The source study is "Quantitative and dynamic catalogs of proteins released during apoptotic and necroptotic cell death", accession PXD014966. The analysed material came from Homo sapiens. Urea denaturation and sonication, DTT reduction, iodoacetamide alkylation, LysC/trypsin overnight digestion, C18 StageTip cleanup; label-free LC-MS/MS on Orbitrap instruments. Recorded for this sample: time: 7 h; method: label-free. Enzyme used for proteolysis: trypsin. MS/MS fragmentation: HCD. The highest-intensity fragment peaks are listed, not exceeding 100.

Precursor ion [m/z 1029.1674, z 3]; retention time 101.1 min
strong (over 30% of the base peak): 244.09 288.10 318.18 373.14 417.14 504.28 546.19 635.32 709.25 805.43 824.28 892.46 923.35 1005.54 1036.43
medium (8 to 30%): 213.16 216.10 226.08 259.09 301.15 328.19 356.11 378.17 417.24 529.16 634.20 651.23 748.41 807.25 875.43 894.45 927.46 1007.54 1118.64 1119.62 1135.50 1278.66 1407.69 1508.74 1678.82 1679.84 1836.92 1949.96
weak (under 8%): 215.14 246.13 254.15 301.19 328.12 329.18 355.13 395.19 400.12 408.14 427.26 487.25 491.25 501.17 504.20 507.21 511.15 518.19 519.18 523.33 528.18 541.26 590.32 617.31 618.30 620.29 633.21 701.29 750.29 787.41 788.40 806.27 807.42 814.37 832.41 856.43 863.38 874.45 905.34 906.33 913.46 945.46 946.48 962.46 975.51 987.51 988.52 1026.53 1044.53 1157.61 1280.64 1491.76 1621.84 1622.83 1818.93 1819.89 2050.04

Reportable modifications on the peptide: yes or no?
Yes, the following: acetylation on the N-terminus and carbamidomethylation on C17.

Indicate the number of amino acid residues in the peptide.
The peptide has 28 residues.

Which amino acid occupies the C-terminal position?
Lysine (K).

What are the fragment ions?
- y3 +NGK, 318.18
- y4 +V, 417.24
- y5 +S, 504.28
- y6 +M, 635.32
- y7 +I, 748.41
- y8 +G, 805.43
- y9 +S, 892.46
- y10 +L, 1005.54
- y12 +C[Carbamidomethyl]I, 1278.66
- y13 +E, 1407.69
- y14 +T, 1508.74
- y15 +L, 1621.84
- y18 +GTG, 1836.92
- y19++ +L, 975.51
- y3-NH3, 301.15
- y5-NH3, 487.25
- y6-H2O, 617.31
- y6-NH3, 618.30
- y8-H2O, 787.41
- y8-NH3, 788.40
- y9-H2O, 874.45
- y9-NH3, 875.43
- y10-NH3, 988.52
- y18-NH3, 1819.89
- b3-H2O, 400.12
- b4-H2O, 529.16
- b6-H2O, 807.25
- b7-H2O, 906.33
- int. VI, 213.16
- int. LT, 215.14
- int. GTG, 216.10
- int. EE, 259.09
- int. DVI, 328.19
- int. LGTG, 329.18
- int. YDV, 378.17
- int. EYD, 408.14
- int. DVIV, 427.26
- int. YDVI, 491.25
- int. EYDV, 507.21
- y15 isotope, 1622.83

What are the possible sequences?
[Acetyl]-MDEEYDVIVLGTGLTEC[Carbamidomethyl]ILSGIMSVNGK
P(correct): 0.99